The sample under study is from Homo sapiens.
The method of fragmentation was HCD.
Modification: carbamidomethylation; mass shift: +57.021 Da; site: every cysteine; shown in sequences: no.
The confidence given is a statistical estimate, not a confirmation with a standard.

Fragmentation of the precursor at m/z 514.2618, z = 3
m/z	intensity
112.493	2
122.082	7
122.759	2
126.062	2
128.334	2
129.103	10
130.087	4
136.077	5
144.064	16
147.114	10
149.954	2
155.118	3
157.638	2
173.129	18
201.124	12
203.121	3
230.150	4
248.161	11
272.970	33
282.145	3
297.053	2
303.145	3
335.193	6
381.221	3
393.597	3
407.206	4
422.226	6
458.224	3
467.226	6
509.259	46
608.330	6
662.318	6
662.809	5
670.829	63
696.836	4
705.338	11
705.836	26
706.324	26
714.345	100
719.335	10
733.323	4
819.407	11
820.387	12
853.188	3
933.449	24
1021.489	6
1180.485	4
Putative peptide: LSYRPSDNVSSSTK
Chance of being right: 99%
Not ruled out: none found
Precursor mass error: +6.9 ppm | Source protein: Type-1 angiotensin II receptor (AGTR1, P30556) | Species: Homo sapiens | Neutral mass: 1539.764 Da
Ions assigned:
  147.114 y1 +K
  248.161 y2 +T
  335.193 y3 +S
  422.226 y4 +S
  509.259 y5 +S
  608.330 y6 +V
  1021.489 y10
  670.829 y12++ +YR
  714.345 y13++ +S
  201.124 b2 +LS
  819.407 b7
  933.449 b8 +N
  467.226 b8++
  129.103 y1-H2O
  130.087 y1-NH3
  230.150 y2-H2O
  705.338 y7-NH3
  662.318 y12-NH3++
  705.836 y13-NH3++
  458.224 b8-H2O++
  173.129 a2
  407.206 internal-SYR
  136.077 Imm-Y